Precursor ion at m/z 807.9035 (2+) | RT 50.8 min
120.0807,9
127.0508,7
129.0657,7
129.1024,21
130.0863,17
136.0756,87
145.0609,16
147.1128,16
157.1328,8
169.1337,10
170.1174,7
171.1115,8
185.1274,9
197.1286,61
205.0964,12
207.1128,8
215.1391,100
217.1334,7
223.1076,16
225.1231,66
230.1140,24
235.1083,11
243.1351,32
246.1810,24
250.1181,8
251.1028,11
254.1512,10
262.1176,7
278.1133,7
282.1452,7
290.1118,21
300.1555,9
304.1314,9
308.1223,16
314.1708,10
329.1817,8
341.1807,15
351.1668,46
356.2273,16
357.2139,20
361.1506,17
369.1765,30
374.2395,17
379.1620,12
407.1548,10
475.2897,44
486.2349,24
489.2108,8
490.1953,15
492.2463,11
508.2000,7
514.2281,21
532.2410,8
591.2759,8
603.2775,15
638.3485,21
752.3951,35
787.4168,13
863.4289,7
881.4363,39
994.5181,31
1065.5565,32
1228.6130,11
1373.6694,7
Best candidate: ELGSYALENYTQVK
Conf.: firm
Mods: none
Elemental formula: C72H111N17O25
Monoisotopic mass: 1613.7937 Da
Backbone bonds with an ion: 12 of 13
Precursor neutral mass: 1613.792 Da
Order not fixed by the main ion series: E1-L2
What each peak is: 215.1391: a2, 136.0756: immonium Y, 225.1231: b2-H2O, 475.2897: y4, 881.4363: y7, 752.3951: y6, 1065.5565: y9, 243.1351: b2, 994.5181: y8, 369.1765: b4-H2O, 230.1140: internal TQ, 246.1810: y2, 638.3485: y5, 290.1118: internal GSY-H2O, 129.1024: y1-H2O, 357.2139: y3-NH3, 374.2395: y3, 130.0863: y1-NH3, 361.1506: internal NYT-H2O, 308.1223: internal GSY, 145.0609: internal GS, 223.1076: internal SY-CO, 356.2273: y3-H2O, 147.1128: y1, 603.2775: b6-H2O, 379.1620: internal NYT, 1228.6130: y10, 251.1028: internal SY, 235.1083: internal YA, 492.2463: internal YTQV, 314.1708: internal ALE, 407.1548: internal ENY, 300.1555: b3, 185.1274: internal AL, 157.1328: internal AL-CO, 207.1128: internal YA-CO, 171.1115: internal LG, 532.2410: b5-H2O, 329.1817: internal TQV, 250.1181: internal NY-CO, 282.1452: b3-H2O, 508.2000: internal ENYT, 278.1133: internal NY, 127.0508: internal GS-H2O

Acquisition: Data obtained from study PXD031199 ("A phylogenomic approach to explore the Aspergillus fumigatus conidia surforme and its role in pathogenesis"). Conditions of this sample: material: conidial surface peptides (trypsin shaving); medium: potato dextrose agar. Proteolysis: trypsin. MS used: Q Exactive HF.